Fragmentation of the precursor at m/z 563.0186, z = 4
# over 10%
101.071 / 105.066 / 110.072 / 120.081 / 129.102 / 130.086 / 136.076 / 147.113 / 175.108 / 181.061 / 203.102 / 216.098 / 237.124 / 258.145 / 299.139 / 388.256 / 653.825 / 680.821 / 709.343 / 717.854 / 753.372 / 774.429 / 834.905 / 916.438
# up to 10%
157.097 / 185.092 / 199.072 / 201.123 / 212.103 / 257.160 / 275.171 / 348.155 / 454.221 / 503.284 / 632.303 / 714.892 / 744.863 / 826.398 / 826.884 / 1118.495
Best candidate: SQTTYYAQCYRHMLDLQK (0.99)
PTMs: none
Calculated monoisotopic mass: 2248.0405 Da
Error: +2.1 ppm
Intensity explained: 70%
Bonds covered: 10 of 17
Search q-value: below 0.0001
Protein's organism: Mus musculus
Measured neutral mass: 2248.045 Da
Peak identities: imm(Y) 136.076 | y12²⁺ 753.372 | y13²⁺ 834.905 | b2 216.098 | y1 147.113 | y1-H2O 129.102 | y1-NH3 130.086 | y14²⁺ 916.438 | y10²⁺ 653.825 | imm(Q) 101.071 | y11²⁺ 717.854 | int. TT-CO 175.108 | y3 388.256 | b3-H2O 299.139 | imm(H) 110.072 | y2-NH3 258.145 | int. TT 203.102 | y11-NH3²⁺ 709.343 | int. TT-H2O 185.092 | b2-NH3 199.072 | y4 503.284 | y13-NH3²⁺ 826.398 | y2-H2O 257.160 | y2 275.171 | y12-NH3²⁺ 744.863

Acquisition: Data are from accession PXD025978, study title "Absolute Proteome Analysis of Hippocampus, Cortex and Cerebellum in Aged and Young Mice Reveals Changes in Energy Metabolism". The origin of the sample is Mus musculus. Experimental condition: strain: C57BL/10J; extract: SDS lysate, MED FASP LysC and trypsin digest. Peptides were generated by digestion with trypsin. Instrument: Q Exactive HF; fragmentation: HCD.